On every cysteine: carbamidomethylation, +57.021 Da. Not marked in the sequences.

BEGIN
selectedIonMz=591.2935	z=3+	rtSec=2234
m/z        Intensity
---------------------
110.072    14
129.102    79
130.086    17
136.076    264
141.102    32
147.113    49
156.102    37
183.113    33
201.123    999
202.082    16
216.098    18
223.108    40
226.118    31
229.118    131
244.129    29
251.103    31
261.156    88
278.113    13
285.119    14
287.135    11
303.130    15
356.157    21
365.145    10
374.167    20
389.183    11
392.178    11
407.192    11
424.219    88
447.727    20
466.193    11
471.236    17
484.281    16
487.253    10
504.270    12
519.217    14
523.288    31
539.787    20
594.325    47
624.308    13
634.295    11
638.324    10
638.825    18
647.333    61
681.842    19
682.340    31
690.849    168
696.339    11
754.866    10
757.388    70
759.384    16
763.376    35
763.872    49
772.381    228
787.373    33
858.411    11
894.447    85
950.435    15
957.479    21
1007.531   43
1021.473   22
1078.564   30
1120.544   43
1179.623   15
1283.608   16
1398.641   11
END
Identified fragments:
  147.113 y1
  261.156 y2
  424.219 y3
  523.288 y4
  594.325 y5
  757.388 y6
  894.447 y7
  447.727 y7^2
  1007.531 y8
  504.270 y8^2
  1078.564 y9
  539.787 y9^2
  1179.623 y10
  647.333 y11^2
  690.849 y12^2
  772.381 y13^2
  229.118 b2
  392.178 b3
  129.102 y1-18
  130.086 y1-17
  244.129 y2-17
  407.192 y3-17
  638.324 y11-18^2
  638.825 y11-17^2
  681.842 y12-18^2
  682.340 y12-17^2
  763.376 y13-18^2
  763.872 y13-17^2
  374.167 b3-18
  201.123 a2
  202.082 internal-SN
  216.098 internal-NT
  223.108 internal-YS-28
  251.103 internal-YS
  278.113 internal-YN
  285.119 internal-SNT-18
  287.135 internal-NTA
  303.130 internal-SNT
  365.145 internal-YSN
  466.193 internal-YSNT
  471.236 internal-HYAV
  110.072 immonium H
  136.076 immonium Y
Candidates, best first:
#1 DIYSNTALHYAVYNK - confident
Mods: none
Molecular formula: C81H118N20O25
Monoisotopic mass: 1770.8577 Da
Intensity explained: 87%
Cleavages seen: 13 of 14
Residues whose order the peaks leave open: D1-I2

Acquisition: Sample conditions: run type: standard. Peptides were fragmented with HCD. Material: synthetic peptides.